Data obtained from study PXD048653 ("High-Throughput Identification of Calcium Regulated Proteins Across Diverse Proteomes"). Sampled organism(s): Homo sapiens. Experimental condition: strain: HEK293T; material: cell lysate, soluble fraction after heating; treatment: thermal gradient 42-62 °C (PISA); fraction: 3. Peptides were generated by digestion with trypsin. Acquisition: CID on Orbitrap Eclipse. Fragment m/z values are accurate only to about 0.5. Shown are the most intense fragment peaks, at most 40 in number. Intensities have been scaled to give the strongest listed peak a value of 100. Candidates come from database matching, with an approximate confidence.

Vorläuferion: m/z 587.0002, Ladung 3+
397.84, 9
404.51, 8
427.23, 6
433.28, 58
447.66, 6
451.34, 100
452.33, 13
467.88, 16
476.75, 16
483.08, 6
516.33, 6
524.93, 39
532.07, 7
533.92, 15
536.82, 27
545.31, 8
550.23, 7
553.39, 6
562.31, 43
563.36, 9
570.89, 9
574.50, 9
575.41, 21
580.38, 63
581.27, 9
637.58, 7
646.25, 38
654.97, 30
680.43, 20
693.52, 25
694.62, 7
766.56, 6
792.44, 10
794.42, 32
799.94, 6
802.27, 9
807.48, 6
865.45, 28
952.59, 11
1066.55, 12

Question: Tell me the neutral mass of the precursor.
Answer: Using (m/z − 1.00728) × 3, the mass is 1757.979 Da.

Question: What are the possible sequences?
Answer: [TMTpro]-FEVNASNLEK[TMTpro]
Match confidence: 99%

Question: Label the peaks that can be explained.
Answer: y(1) = 451.34, y(2) = 580.38, b(5)^2 or y(1)-18 = 433.28, b(7)-18^2 = 524.93, b(4) = 794.42, b(5) = 865.45, y(3) = 693.52, b(3) = 680.43, b(6)^2 = 476.75, b(6)-18^2 = 467.88, b(7)^2 = 533.92, b(7) = 1066.55, b(6) = 952.59, b(4)^2 = 397.84, y(4)^2 = 404.51, y(3) isotope = 694.62, y(4) = 807.48, y(5)^2 = 447.66, a(2) = 553.39

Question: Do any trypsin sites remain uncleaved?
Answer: Missed sites: 0.